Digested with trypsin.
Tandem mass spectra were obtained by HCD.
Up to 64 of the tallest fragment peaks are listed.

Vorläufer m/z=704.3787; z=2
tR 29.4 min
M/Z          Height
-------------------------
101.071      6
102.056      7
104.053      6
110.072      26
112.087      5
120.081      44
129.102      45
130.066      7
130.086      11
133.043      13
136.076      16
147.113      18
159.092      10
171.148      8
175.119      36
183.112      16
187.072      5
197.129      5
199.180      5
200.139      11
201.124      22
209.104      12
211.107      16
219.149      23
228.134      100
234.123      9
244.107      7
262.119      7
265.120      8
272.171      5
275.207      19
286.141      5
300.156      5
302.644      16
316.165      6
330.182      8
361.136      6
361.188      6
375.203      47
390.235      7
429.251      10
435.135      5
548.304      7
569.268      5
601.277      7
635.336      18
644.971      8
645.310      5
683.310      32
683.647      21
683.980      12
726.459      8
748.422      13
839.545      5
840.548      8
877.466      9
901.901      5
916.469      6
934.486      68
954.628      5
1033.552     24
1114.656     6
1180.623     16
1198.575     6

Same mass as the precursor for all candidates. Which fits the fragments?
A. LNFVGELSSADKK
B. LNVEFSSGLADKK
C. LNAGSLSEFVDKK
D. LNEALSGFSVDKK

A, LNFVGELSSADKK. Matches (b and y ions) = 12 for A, 5 for B, 5 for C and 5 for D.

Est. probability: 0.99
What each peak is: y1 at 147.113, y2 at 275.207, y3 at 390.235, y5 at 548.304, y6 at 635.336, y7 at 748.422, y8 at 877.466, y9 at 934.486, y10 at 1033.552, y11 at 1180.623, b2 at 228.134, b3 at 375.203, y1-H2O at 129.102, y1-NH3 at 130.086, y9-H2O at 916.469, b2-NH3 at 211.107, a2 at 200.139, internal-LS-H2O at 183.112, internal-GE at 187.072, internal-LS at 201.124, internal-NF-CO at 234.123, internal-NF at 262.119, internal-VGE at 286.141, internal-GEL at 300.156, internal-SSAD at 361.136, internal-NFV at 361.188, Imm-E at 102.056, Imm-F at 120.081